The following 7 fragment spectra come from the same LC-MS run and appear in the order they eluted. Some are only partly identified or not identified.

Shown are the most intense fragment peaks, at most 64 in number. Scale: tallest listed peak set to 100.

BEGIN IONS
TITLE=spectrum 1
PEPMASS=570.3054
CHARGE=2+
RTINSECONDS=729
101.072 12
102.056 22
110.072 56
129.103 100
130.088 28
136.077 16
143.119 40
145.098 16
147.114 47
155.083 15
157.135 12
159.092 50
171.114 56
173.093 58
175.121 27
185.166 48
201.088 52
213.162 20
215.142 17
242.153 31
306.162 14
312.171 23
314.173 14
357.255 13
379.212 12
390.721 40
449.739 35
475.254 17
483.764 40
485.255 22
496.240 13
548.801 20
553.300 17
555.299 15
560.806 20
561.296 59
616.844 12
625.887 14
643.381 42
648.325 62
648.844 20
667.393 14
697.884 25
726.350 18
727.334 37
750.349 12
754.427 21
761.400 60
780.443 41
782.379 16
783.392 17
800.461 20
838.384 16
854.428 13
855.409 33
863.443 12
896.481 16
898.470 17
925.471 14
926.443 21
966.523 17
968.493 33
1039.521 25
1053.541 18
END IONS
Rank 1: AVAHLVNEMR
Reliability: almost certain, 99%
Molecular formula: C48H82N16O14S; Precursor error: +4.0 ppm
Assigned peaks:
y1: 175.12
y2: 306.16
y5: 648.33
y6: 761.40
y7: 898.47
y7²⁺: 449.74
y8²⁺: 485.26
b2: 171.11
b3: 242.15
b4: 379.21
a2: 143.12
prec-H2O²⁺: 561.30
immonium E: 102.06
immonium H: 110.07

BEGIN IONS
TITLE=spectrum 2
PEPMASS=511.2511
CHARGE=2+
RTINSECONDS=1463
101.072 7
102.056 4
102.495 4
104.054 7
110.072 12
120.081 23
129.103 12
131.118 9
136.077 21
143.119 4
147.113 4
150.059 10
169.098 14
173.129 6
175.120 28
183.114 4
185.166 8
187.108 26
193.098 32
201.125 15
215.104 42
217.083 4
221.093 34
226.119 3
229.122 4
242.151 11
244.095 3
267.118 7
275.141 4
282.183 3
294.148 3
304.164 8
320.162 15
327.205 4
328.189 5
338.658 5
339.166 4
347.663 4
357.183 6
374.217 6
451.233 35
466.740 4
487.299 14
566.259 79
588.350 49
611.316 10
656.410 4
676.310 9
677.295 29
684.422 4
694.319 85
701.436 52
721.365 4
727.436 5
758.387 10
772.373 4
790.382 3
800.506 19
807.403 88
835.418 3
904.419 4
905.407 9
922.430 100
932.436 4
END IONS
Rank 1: VDLQDFER
Reliability: highly likely, 90%
Molecular formula: C44H68N12O16; Precursor error: +0.0 ppm
Assigned peaks:
y1: 175.12
y2: 304.16
y3: 451.23
y4: 566.26
y5: 694.32
y5²⁺: 347.66
y6: 807.40
y7: 922.43
b2: 215.10
b3: 328.19
y5-H2O: 676.31
y5-NH3: 677.30
y5-H2O²⁺: 338.66
y6-NH3: 790.38
y7-H2O: 904.42
y7-NH3: 905.41
a2: 187.11
DL-CO internal: 201.13
DL internal: 229.12
LQ internal: 242.15
QD internal: 244.10
immonium Q: 101.07
immonium E: 102.06
immonium F: 120.08
Further peaks fit a co-eluting peptide: GYVLTLQAR [z=2] - b2 221.09, b3 320.16, y3 374.22, y4 487.30, y5 588.35, y6 701.44, y7 800.51

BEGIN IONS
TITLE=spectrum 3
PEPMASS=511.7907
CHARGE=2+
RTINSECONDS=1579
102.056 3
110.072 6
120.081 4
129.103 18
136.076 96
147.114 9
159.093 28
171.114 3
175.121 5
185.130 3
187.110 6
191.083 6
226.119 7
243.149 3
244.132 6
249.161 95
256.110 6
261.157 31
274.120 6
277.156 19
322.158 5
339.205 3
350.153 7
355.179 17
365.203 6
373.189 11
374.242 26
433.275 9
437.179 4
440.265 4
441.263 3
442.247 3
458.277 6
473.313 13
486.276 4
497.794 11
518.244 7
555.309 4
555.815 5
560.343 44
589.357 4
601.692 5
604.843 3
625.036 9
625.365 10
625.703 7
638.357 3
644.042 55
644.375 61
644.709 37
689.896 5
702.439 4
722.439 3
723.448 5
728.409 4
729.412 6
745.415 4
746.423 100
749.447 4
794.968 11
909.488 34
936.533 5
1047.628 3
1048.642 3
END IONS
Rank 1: IYWSVINK
Reliability: almost certain, 99%
Molecular formula: C50H75N11O12; Precursor error: +7.0 ppm
Assigned peaks:
y1: 147.11
y2: 261.16
y3: 374.24
y4: 473.31
y5: 560.34
y6: 746.42
y7: 909.49
b2: 277.16
y1-H2O: 129.10
y2-NH3: 244.13
y6-H2O: 728.41
y6-NH3²⁺: 365.20
a2: 249.16
SV internal: 187.11
WS-H2O internal: 256.11
WS internal: 274.12
YW-CO internal: 322.16
YW internal: 350.15
WSV-H2O internal: 355.18
WSV internal: 373.19
WSVI internal: 486.28
immonium Y: 136.08
immonium W: 159.09

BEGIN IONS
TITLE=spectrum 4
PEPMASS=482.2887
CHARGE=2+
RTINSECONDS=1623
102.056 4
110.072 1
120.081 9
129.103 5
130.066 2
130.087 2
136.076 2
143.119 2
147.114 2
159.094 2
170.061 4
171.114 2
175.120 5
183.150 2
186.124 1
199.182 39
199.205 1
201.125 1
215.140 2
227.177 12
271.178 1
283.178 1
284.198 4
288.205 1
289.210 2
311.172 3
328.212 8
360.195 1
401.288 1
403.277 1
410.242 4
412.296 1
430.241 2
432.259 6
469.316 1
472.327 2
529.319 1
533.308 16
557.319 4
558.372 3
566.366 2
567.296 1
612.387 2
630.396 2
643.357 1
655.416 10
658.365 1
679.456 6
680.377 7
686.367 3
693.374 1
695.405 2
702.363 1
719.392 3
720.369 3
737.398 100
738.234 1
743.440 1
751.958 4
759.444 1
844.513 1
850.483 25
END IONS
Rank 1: ILGFTGSLR
Reliability: almost certain, 99%
Molecular formula: C44H74N12O12; Precursor error: +8.2 ppm
Assigned peaks:
y1: 175.12
y2: 288.21
y4: 432.26
y5: 533.31
y6: 680.38
y7: 737.40
y8: 850.48
b2: 227.18
b3: 284.20
y2-NH3: 271.18
y7-H2O: 719.39
y7-NH3: 720.37
y7-H2O²⁺: 360.20
b7-H2O: 658.37
a2: 199.18
LG-CO internal: 143.12
LG internal: 171.11
SL internal: 201.13
immonium F: 120.08
Further peaks fit a co-eluting peptide: RLTWEEGTALLR [z=3] - y3 401.29, y4 472.33, b4 557.32, y6 630.40, b5 686.37, y7 759.44

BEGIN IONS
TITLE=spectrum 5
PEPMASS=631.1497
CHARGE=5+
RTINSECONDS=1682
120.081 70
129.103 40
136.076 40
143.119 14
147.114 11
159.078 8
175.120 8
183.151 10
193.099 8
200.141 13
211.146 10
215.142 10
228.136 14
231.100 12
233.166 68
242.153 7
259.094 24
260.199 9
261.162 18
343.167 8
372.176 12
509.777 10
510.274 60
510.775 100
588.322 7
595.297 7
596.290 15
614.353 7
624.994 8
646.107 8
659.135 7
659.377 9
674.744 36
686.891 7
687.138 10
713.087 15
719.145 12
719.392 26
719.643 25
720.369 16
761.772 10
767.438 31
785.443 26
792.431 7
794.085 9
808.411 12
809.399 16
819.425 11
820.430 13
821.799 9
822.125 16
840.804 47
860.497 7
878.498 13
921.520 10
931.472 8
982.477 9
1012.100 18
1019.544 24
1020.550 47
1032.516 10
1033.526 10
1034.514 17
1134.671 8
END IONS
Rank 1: FIEEIGYYDPTKRPEVLKIDEEKVLK
Reliability: highly likely, 90%
Molecular formula: C146H231N33O44; Precursor error: +8.5 ppm
Assigned peaks:
y1: 147.11
y2: 260.20
y17³⁺: 674.74
y18³⁺: 713.09
y19³⁺: 767.44
y20³⁺: 821.80
y21³⁺: 840.80
y22³⁺: 878.50
y23³⁺: 921.52
b2: 261.16
y1-H2O: 129.10
a2: 233.17
immonium F: 120.08
immonium Y: 136.08

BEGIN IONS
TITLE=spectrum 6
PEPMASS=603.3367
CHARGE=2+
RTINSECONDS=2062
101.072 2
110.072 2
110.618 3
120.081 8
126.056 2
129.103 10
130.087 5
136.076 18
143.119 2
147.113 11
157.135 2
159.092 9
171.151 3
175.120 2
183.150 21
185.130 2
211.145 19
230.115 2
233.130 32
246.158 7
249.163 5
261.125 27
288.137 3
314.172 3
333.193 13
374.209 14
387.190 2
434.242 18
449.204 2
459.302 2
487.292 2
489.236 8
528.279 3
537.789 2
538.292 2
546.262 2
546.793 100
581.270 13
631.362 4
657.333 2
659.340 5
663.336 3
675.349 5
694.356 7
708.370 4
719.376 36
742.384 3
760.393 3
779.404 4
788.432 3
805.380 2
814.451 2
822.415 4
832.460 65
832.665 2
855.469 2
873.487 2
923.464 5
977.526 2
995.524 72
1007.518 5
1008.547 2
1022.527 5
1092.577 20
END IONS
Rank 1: LPYLDGITWK
Reliability: almost certain, 99%
Molecular formula: C59H88N12O15; Precursor error: +8.0 ppm
Assigned peaks:
y1: 147.11
y2: 333.19
y3: 434.24
y6: 719.38
y7: 832.46
y8: 995.52
y9: 1092.58
y9²⁺: 546.79
b2: 211.15
b3: 374.21
b4: 487.29
b6: 659.34
y1-H2O: 129.10
y1-NH3: 130.09
y7-H2O: 814.45
y9-H2O²⁺: 537.79
b8-H2O: 855.47
a2: 183.15
a4: 459.30
PY-CO internal: 233.13
PY internal: 261.13
TW internal: 288.14
DGIT internal: 387.19
YLDG internal: 449.20
PYLD internal: 489.24
PYLDG internal: 546.26
immonium Y: 136.08
immonium W: 159.09
y9-H2O²⁺ 13C: 538.29
Further peaks fit a co-eluting peptide: IASGAQFIVTQLGYDAR [z=3] - y1 175.12, b2 185.13, y2 246.16, b6 528.28, y5 581.27, b7 675.35, y6 694.36, b8 788.43, y7 822.42, y8 923.46, y9 1022.53

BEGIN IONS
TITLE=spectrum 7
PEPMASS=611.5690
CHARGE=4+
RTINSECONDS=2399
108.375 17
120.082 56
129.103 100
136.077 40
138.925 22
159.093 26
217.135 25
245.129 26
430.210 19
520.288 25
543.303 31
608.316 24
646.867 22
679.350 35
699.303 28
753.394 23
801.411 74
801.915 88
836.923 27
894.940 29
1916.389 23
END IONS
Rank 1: MAGIVAIDAPFVDFKDMEAFKK
Reliability: about even, 60%
Lower-ranked matches: anything else (about even, 40%)
Assigned peaks:
y6: 753.39
y11²⁺: 679.35
y13²⁺: 801.41
y14²⁺: 836.92
b6: 543.30
y1-H2O: 129.10
immonium F: 120.08
y13²⁺ 13C: 801.92

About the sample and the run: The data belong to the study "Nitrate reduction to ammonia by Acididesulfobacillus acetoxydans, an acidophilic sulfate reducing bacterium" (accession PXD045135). Biological source: Acididesulfobacillus acetoxydans. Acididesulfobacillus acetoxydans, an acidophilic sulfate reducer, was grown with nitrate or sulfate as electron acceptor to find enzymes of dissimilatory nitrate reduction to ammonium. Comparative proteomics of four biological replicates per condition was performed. Experimental condition: strain: DSM 29876; material: cells; medium: anoxic basal medium with glycerol and yeast extract; time: mid-exponential phase; treatment: nitrate as electron acceptor (20 mM nitrate). Proteolysis was carried out with trypsin. These are HCD spectra acquired on Orbitrap Exploris 480.